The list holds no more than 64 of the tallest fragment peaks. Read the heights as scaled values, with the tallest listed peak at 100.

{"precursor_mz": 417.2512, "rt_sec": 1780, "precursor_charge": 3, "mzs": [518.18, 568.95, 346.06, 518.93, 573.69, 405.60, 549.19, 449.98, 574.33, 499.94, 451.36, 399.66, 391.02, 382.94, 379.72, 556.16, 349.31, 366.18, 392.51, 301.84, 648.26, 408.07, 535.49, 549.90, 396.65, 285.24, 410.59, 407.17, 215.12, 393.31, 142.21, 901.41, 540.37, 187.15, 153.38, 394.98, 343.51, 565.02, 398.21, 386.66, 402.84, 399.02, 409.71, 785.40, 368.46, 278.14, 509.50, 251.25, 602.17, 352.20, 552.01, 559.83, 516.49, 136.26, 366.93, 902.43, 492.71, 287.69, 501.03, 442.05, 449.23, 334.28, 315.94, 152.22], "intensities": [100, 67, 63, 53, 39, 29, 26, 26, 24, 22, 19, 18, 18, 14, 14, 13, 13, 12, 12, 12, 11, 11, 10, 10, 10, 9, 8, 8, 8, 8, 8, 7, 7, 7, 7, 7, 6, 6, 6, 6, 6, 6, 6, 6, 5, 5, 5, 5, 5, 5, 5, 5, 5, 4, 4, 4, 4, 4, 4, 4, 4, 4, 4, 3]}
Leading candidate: LTHLHEGLPVK(+6.02), firm
PTMs: a heavy SILAC label on K11 | Mass error: +2.5 ppm | Explained intensity: 48% | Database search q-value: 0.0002 | Source protein: Procollagen-lysine,2-oxoglutarate 5-dioxygenase 2 (Plod2, Q9R0B9) | Location: 714-724 | Measured neutral mass: 1248.732 Da | Order not shown by the fragments: G7-L8
Identified fragments: 215.12 -> b2+, 301.84 -> b5++, 346.06 -> y9+++, 349.31 -> y3+, 352.20 -> b3+, 366.18 -> b6++, 379.72 -> y10+++, 449.98 -> y8++, 451.36 -> b8++, 499.94 -> b9++, 518.18 -> y9++, 549.19 -> b10++, 568.95 -> y10++, 602.17 -> b5+, 648.26 -> y6+, 785.40 -> y7+, 901.41 -> b8+, 902.43 -> b8+ isotope

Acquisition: Derived from Mus musculus. The sample was digested using trypsin. Analysis was carried out on LTQ Orbitrap. The fragment scans are low resolution (about ±0.5 m/z).